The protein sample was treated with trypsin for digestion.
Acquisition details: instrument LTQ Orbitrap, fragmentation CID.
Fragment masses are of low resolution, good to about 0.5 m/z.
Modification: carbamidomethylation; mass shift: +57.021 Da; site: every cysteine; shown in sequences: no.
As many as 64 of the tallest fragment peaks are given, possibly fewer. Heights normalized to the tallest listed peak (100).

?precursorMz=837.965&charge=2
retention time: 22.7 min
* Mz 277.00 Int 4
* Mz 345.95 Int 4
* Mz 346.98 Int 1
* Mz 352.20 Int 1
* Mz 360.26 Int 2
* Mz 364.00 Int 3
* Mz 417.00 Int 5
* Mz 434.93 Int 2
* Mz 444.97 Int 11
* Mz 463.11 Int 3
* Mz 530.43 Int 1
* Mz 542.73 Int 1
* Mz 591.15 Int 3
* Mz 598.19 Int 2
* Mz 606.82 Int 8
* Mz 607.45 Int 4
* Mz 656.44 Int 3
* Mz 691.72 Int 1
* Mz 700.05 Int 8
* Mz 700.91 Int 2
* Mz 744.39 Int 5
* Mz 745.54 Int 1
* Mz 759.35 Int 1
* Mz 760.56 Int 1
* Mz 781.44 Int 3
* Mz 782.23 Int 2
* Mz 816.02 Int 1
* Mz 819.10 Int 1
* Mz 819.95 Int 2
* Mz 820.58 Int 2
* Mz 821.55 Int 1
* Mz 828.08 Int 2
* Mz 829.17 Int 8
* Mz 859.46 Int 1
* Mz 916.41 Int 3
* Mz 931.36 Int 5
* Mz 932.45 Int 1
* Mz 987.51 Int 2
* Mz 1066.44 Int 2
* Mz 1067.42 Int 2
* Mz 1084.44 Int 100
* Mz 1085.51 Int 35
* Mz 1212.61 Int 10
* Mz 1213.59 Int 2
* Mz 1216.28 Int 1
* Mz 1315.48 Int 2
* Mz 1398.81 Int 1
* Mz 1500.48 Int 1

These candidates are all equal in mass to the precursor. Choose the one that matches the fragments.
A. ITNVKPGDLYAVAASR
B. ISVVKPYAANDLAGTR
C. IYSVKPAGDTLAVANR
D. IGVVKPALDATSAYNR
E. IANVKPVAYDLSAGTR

Answer: C (IYSVKPAGDTLAVANR).

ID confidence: 99%
Fragment annotation: 277.00 (b2+), 345.95 (b3-H2O+), 364.00 (b3+), 444.97 (b4-H2O+), 463.11 (b4+), 591.15 (b5+), 606.82 (y12++), 656.44 (y13++), 700.05 (y14++), 744.39 (y7+), 745.54 (y7+ 13C), 781.44 (y15++), 916.41 (y9+), 931.36 (b9+), 932.45 (b9+ 13C), 987.51 (y10+), 1067.42 (y11-NH3+), 1084.44 (y11+), 1085.51 (y11+ 13C), 1212.61 (y12+), 1213.59 (y12+ 13C), 1315.48 (b13+)